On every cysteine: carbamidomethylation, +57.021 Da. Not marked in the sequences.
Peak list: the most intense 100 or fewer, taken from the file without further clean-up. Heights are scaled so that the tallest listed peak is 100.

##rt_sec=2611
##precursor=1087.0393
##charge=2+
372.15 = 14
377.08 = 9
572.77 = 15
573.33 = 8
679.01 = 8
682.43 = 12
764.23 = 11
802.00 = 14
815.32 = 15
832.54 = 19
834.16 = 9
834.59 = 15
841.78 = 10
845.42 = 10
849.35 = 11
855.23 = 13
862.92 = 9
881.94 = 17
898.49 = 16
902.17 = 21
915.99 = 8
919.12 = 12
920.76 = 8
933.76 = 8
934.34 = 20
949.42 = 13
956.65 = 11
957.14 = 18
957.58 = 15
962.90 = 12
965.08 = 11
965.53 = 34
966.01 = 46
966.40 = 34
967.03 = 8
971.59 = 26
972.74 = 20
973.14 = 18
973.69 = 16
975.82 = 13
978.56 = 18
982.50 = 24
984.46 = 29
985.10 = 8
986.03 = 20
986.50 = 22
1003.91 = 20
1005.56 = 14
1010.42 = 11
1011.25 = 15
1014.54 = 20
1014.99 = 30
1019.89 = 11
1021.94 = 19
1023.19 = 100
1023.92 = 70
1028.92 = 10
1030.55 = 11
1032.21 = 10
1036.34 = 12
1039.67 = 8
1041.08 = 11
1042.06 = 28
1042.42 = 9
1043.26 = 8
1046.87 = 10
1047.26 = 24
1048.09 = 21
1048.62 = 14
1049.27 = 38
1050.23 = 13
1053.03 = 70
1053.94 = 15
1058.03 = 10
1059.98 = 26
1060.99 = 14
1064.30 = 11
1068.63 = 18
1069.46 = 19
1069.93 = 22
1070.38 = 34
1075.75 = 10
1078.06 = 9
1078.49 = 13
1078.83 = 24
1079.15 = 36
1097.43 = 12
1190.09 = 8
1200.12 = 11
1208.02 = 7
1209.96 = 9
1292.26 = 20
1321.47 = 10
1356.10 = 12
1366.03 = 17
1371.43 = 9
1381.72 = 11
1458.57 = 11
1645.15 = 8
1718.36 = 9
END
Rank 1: NEGRDLAVEGNEIIREACK, 90%
PTMs: only the fixed ones
Formula: C88H149N29O33S
Monoisotopic mass: 2172.0593 Da
Residues the ladder does not order: N1-E2, G3-V8, G10-K19
Marked peaks: 965.53 (y17++), 855.23 (b8), 984.46 (b9), 966.40 (b9-H2O), 1078.06 (precursor-H2O++)

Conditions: The sample material stems from Arabidopsis thaliana. Conditions of this sample: strain: Col-0; material: seedlings; time: 12 days growth; extract: Strep-Tactin affinity purification of TST-AGO1 complexes. For digestion, trypsin was used. The instrument was Orbitrap Fusion, and the fragmentation method was CID. Expect fragment mass errors of up to 0.5 m/z.